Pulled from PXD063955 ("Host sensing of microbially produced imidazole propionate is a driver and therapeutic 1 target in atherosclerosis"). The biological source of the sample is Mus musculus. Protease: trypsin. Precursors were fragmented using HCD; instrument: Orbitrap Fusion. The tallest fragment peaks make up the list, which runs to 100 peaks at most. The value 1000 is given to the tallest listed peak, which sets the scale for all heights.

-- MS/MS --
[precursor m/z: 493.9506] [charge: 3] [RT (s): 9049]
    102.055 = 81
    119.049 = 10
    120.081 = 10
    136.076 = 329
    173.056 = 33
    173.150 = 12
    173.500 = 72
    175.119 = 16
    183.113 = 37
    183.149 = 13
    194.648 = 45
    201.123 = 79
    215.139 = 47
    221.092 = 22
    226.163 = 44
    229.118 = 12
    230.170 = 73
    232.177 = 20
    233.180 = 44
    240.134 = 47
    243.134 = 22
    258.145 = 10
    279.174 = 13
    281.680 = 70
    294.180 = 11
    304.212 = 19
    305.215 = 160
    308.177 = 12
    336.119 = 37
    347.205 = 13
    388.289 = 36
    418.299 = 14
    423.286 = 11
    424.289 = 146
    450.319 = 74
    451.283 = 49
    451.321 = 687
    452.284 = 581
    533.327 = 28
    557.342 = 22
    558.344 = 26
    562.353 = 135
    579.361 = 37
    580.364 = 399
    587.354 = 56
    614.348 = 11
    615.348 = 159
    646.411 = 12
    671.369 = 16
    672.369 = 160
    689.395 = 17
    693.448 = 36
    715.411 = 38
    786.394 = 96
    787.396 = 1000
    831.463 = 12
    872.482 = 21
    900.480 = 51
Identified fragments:
  451.32 y1 +K[TMTpro]
  226.16 y1^2
  580.36 y2 +E
  693.45 y3 +L
  452.28 b1 +[TMTpro]-F
  615.35 b2 +Y
  672.37 b3 +G
  787.40 b4 +D
  900.48 b5 +L
  562.35 y2-H2O
  281.68 y2-H2O^2
  424.29 a1
  587.35 a2
  872.48 a5
  173.06 int GD
  201.12 int DL-CO
  215.14 int LE-CO
  221.09 int YG
  229.12 int DL
  243.13 int LE
  336.12 int YGD
  102.06 immonium E
  120.08 immonium F
  136.08 immonium Y
  305.22 intact tag
Proposed peptide: [TMTpro]-FYGDLEK[TMTpro] (secure, 98%)
PTMs: a TMTpro tag on the N-terminus and a TMTpro tag on K7 | Precursor error: +2.3 ppm | Bonds covered: 6 of 6 | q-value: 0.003 | Protein: Calreticulin (Calr, P14211) | Observed mass: 1478.830 Da | Residues the ladder does not order: none
Further peaks fit a co-eluting peptide: [TMTpro]-LDIDSAPITAR (3+), giving y1 175.12, y3 347.21, b2 533.33, y5 557.34, b3 646.41, y7 715.41